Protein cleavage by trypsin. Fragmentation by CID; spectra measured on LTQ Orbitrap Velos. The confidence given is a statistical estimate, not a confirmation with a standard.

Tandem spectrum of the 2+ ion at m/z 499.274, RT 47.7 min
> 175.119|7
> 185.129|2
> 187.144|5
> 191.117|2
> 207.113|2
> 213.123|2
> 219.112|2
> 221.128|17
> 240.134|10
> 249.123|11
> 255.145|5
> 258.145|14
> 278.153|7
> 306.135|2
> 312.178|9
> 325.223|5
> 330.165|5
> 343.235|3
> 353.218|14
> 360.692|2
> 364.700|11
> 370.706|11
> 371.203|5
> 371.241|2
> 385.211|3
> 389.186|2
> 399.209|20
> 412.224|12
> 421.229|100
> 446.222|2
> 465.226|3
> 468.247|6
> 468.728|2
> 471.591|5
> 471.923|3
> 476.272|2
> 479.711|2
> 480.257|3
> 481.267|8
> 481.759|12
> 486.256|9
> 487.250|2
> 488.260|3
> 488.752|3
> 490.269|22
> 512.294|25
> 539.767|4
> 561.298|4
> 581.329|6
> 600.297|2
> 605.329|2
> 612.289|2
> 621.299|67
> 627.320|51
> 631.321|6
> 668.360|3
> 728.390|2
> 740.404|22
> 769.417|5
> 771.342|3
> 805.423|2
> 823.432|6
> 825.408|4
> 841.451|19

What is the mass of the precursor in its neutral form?
In daltons, 996.533, from (m/z − 1.00728) × 2.

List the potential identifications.
GVTIDLSHR
How sure: confident, 99%

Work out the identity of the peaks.
421.23	y7 2+
627.32	y5
512.29	y4
490.27	precursor-H2O 2+
740.40	y6
399.21	y3
841.45	y7
258.15	b3
353.22	b4-H2O
370.71	y6 2+
240.13	b3-H2O
312.18	y2
486.26	b5
175.12	y1
468.25	b5-H2O
823.43	b8
581.33	b6-H2O
330.17	int(TID)
668.36	b7-H2O
805.42	b8-H2O

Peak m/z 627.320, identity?
m/z 627.320 is y5: the last 5 residues (DLSHR), charge 1+.

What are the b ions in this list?
b3, b5 and b8.

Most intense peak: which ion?
The signal at m/z 421.229 is annotated y7 2+: the last 7 residues (TIDLSHR), charge 2+.